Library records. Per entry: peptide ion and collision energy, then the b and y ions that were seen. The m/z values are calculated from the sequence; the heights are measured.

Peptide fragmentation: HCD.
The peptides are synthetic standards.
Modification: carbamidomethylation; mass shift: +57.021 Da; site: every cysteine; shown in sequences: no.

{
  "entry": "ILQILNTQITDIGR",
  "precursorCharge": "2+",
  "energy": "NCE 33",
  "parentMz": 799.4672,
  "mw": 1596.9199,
  "mass": [175.119, 227.175, 232.140, 345.224, 355.234, 452.248, 460.251, 468.318, 509.270, 561.299, 565.812, 581.402, 622.354, 674.383, 686.383, 695.445, 742.925, 796.493, 802.442, 903.489, 924.551, 1017.532, 1037.635, 1130.616, 1243.700, 1253.710, 1371.759, 1484.843],
  "height": [0.05, 0.31, 0.17, 0.34, 1.00, 0.01, 0.09, 0.23, 0.01, 0.21, 0.01, 0.04, 0.01, 0.17, 0.01, 0.01, 0.01, 0.01, 0.17, 0.26, 0.01, 0.63, 0.01, 0.65, 0.33, 0.01, 0.10, 0.01],
  "ann": ["y1", "b2", "y2", "y3", "b3", "y8 2+", "y4", "b4", "y9 2+", "y5", "y10 2+", "b5", "y11 2+", "y6", "y12 2+", "b6", "y13 2+", "b7", "y7", "y8", "b8", "y9", "b9", "y10", "y11", "b11", "y12", "y13"]
}

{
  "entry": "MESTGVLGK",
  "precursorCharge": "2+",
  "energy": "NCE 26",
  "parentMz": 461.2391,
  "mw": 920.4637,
  "mass": [147.113, 204.134, 261.090, 317.218, 348.122, 416.287, 473.308, 574.356, 605.260, 661.388, 790.430],
  "height": [0.05, 0.10, 0.37, 0.13, 0.03, 0.02, 0.10, 0.11, 0.01, 1.00, 0.45],
  "ann": ["y1", "y2", "b2", "y3", "b3", "y4", "y5", "y6", "b6", "y7", "y8"]
}

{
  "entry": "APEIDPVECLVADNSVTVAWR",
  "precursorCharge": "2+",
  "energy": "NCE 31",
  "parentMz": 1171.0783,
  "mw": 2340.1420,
  "mass": [169.097, 175.119, 298.140, 361.198, 411.224, 432.235, 526.251, 531.304, 632.352, 722.372, 731.420, 818.452, 851.415, 908.457, 932.495, 1011.445, 1047.522, 1118.559, 1217.627, 1223.598, 1330.711, 1490.742, 1619.785, 1718.853, 1815.906, 1930.933],
  "height": [0.32, 0.26, 0.82, 0.13, 0.24, 0.38, 0.83, 0.14, 0.32, 0.15, 0.06, 0.12, 0.14, 0.10, 0.45, 0.08, 0.50, 1.00, 0.52, 0.14, 0.27, 0.37, 0.34, 0.06, 0.61, 0.19],
  "ann": ["b2", "y1", "b3", "y2", "b4", "y3", "b5", "y4", "y5", "b7", "y6", "y7", "b8", "y16 2+", "y8", "b9", "y9", "y10", "y11", "b11", "y12", "y13", "y14", "y15", "y16", "y17"]
}

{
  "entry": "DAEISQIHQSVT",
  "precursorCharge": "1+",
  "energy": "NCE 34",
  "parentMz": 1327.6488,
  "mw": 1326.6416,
  "mass": [120.066, 187.071, 219.134, 316.114, 429.198, 434.225, 516.230, 571.283, 644.289, 684.367, 757.373, 812.426, 894.432, 899.458, 1012.542, 1022.490, 1109.522, 1141.585, 1208.591, 1212.622],
  "height": [0.01, 0.12, 0.01, 0.69, 0.55, 0.28, 0.25, 1.00, 0.38, 0.13, 0.38, 0.04, 0.47, 0.09, 0.03, 0.38, 0.22, 0.01, 0.08, 0.02],
  "ann": ["y1", "b2", "y2", "b3", "b4", "y4", "b5", "y5", "b6", "y6", "b7", "y7", "b8", "y8", "y9", "b9", "b10", "y10", "b11", "y11"]
}

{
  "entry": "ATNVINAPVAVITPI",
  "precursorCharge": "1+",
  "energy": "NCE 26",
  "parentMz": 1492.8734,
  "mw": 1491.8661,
  "mass": [229.155, 330.202, 386.203, 499.287, 613.330, 684.367, 781.420, 809.513, 880.489, 951.526, 994.593, 1050.594, 1107.677, 1163.678, 1264.726, 1361.779],
  "height": [0.05, 0.02, 0.13, 0.14, 0.14, 1.00, 0.05, 0.59, 0.27, 0.43, 0.06, 0.86, 0.02, 0.56, 0.60, 0.02],
  "ann": ["y2", "y3", "b4", "b5", "b6", "b7", "b8", "y8", "b9", "b10", "y10", "b11", "y11", "b12", "b13", "b14"]
}

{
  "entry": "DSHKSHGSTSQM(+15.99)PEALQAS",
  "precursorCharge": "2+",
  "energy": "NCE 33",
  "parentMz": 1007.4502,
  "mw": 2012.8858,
  "mass": [106.050, 177.087, 305.146, 340.125, 418.230, 468.220, 555.252, 576.755, 650.273, 692.311, 698.799, 715.362, 749.333, 763.320, 798.839, 836.365, 855.381, 862.398, 919.410, 937.412, 954.929, 1024.444, 1152.503, 1299.538],
  "height": [0.18, 0.04, 0.27, 0.37, 0.13, 0.31, 0.21, 0.18, 0.71, 0.25, 0.09, 0.45, 0.29, 0.60, 1.00, 0.12, 0.48, 0.06, 0.45, 0.24, 0.16, 0.10, 0.30, 0.34],
  "ann": ["y1", "y2", "y3", "b3", "y4", "b4", "b5", "b11 2+", "b12 2+", "b6", "b13 2+", "y7", "b7", "b14 2+", "b15 2+", "b8", "b16 2+", "y8", "b17 2+", "b9", "b18 2+", "b10", "b11", "b12"]
}

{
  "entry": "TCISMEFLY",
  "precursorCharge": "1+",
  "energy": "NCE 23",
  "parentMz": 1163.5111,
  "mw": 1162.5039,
  "mass": [262.086, 295.165, 375.170, 442.234, 462.202, 571.276, 593.242, 702.317, 722.285, 789.349, 869.353, 902.433, 982.437],
  "height": [0.06, 0.01, 0.09, 0.03, 0.08, 0.04, 0.11, 0.07, 0.48, 0.07, 0.83, 0.06, 1.00],
  "ann": ["b2", "y2", "b3", "y3", "b4", "y4", "b5", "y5", "b6", "y6", "b7", "y7", "b8"]
}